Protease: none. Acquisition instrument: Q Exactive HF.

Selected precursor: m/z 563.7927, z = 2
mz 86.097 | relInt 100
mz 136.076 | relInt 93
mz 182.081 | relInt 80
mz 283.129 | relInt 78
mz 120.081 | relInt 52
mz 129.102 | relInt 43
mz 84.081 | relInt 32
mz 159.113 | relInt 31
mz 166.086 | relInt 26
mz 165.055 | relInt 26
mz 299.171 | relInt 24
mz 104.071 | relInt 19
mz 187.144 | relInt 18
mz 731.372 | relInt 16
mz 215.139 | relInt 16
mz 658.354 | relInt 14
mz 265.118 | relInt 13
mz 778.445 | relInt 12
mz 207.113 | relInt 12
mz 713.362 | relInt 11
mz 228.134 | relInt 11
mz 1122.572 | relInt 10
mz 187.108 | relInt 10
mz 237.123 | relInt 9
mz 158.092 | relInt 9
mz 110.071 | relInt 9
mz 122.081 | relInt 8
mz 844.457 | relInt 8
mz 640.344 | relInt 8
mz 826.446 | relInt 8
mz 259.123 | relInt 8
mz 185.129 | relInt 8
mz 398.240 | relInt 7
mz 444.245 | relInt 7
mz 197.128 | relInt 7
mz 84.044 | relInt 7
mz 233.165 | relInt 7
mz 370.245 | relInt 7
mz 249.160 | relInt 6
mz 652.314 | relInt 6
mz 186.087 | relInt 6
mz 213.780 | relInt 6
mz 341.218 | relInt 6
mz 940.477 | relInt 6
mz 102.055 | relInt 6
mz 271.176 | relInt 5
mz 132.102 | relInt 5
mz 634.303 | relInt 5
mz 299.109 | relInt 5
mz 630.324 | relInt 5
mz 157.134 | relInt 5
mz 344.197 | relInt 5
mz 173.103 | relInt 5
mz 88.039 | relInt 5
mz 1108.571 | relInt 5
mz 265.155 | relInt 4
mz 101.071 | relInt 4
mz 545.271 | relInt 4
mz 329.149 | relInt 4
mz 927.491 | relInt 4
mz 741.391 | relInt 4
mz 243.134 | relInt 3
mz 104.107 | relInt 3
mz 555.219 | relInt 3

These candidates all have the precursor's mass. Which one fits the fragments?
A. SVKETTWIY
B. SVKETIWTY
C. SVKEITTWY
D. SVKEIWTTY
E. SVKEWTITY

E, namely SVKEWTITY. Match counts for b and y ions: 4 for A, 6 for B, 4 for C, 6 for D and 8 for E.

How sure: 99%
Peak assignments:
immonium E-18: 84.044
immonium K-17: 84.081
immonium L/I: 86.097
immonium E: 102.055
immonium Y: 136.076
a2: 159.113
y1: 182.081
b2: 187.108
int(TI-28): 187.144
int(TI-18): 197.128
int(TI): 215.139
y2-18: 265.118
y2: 283.129
b4: 444.245
int(KEWT): 545.271
b5: 630.324
b6-18: 713.362
b6: 731.372
b7-18: 826.446
b7: 844.457
b8-18: 927.491
y7: 940.477